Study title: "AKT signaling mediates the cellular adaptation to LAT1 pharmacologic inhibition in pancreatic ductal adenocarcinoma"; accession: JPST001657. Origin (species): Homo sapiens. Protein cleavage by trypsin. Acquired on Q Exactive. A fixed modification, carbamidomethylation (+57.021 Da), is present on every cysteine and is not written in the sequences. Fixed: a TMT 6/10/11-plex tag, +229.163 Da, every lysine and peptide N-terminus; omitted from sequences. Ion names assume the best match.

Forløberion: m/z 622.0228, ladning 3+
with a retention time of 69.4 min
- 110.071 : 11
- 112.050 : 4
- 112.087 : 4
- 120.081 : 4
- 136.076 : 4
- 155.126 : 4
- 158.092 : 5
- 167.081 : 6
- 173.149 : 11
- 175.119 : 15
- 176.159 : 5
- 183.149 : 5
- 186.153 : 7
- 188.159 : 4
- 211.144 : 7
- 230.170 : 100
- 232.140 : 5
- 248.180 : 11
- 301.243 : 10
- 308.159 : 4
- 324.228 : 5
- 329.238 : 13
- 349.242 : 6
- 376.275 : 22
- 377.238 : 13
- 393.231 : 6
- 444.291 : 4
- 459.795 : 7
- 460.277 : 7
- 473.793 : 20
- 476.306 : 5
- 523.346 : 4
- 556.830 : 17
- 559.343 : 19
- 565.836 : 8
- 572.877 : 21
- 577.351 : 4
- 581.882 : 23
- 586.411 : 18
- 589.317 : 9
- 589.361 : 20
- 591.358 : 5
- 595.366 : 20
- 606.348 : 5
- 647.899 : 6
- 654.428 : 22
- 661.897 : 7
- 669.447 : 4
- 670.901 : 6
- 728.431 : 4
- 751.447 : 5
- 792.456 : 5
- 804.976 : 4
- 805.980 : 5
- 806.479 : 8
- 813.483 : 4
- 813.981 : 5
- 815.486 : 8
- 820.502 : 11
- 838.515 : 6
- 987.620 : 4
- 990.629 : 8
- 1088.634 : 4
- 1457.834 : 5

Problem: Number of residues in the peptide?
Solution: The peptide has 12 residues.

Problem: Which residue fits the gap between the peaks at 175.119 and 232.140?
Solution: Gap of 57.021 observed, consistent with residue mass 57.021 for glycine (G).

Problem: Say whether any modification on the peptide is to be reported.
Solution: Yes. Present: phosphorylation on S6.

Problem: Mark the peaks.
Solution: 175.119 [y1 +R], 232.140 [y2 +G], 444.291 [y4 +LV], 654.428 [y6 +PL], 329.238 [b1 +V], 460.277 [b2 +M], 589.317 [b3 +E], 473.793 [b4 2+ +K], 158.092 [y1-NH3], 820.502 [y8-H3PO4], 556.830 [b6-H3PO4 2+], 661.897 [b8-H3PO4 2+], 301.243 [a1], 589.361 [p-H3PO4 3+], 324.228 [internal PLL], 112.087 [immonium R-NH3], 230.170 [whole tag]

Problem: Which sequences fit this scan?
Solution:
* VMEKPS[+79.9663]PLLVGR (prob. 0.99)

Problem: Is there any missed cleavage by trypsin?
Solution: Zero.

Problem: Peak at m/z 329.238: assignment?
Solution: The annotation at m/z 329.238 is b1, which stands for the first residue (V), charge 1+.

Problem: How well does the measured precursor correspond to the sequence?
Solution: Since the calculated m/z is 622.0226, the error works out to +0.4 ppm.